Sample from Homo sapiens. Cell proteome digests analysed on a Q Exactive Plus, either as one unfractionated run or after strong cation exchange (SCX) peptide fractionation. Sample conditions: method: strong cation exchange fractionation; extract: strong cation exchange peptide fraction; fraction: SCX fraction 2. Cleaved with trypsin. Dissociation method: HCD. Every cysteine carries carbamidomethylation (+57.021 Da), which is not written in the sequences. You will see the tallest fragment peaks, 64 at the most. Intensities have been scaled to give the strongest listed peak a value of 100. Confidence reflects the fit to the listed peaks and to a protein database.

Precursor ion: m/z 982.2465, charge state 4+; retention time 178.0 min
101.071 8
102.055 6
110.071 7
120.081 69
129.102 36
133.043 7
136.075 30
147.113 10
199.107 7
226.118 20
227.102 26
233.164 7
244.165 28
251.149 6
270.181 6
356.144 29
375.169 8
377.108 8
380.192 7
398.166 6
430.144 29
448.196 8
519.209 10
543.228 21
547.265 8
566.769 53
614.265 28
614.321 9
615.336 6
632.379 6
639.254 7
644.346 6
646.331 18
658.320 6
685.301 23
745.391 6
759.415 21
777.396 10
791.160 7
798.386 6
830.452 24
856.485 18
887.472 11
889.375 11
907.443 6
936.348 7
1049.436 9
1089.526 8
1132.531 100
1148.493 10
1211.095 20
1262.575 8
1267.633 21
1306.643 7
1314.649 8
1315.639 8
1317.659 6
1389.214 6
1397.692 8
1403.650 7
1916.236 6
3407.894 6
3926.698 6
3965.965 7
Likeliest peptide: YFHVVIAGPQ(+0.98)DSPFEGGTFKLELFLPEEYPMAAPK
Match confidence: tentative, 55%
Other possibilities: YFHVVIAGPQDSPFEGGTFKLELFLPEEYPMAAPK isolated at M+1, speculative, 35%
Protein: Ubiquitin-conjugating enzyme E2 N (UBE2N, P61088)
Residues: 34-68
Precursor neutral mass: 3924.957 Da
Assigned peaks (first sequence):
- 102.055: imm(E)
- 110.071: imm(H)
- 120.081: imm(F)
- 129.102: y1-H2O
- 136.075: imm(Y)
- 147.113: y1
- 199.107: PQ(+0.98)-CO internal
- 226.118: AGP internal
- 227.102: PQ(+0.98) internal
- 244.165: y2
- 356.144: PEE internal
- 448.196: b3
- 519.209: PEEY internal
- 547.265: b4
- 566.769: y10^2
- 646.331: b5
- 658.320: b12^2
- 759.415: b6
- 777.396: y7
- 830.452: b7
- 887.472: b8
- 1132.531: y10
- 1211.095: b22^2
- 1267.633: b23^2
- 1315.639: b12
- 1397.692: b25^2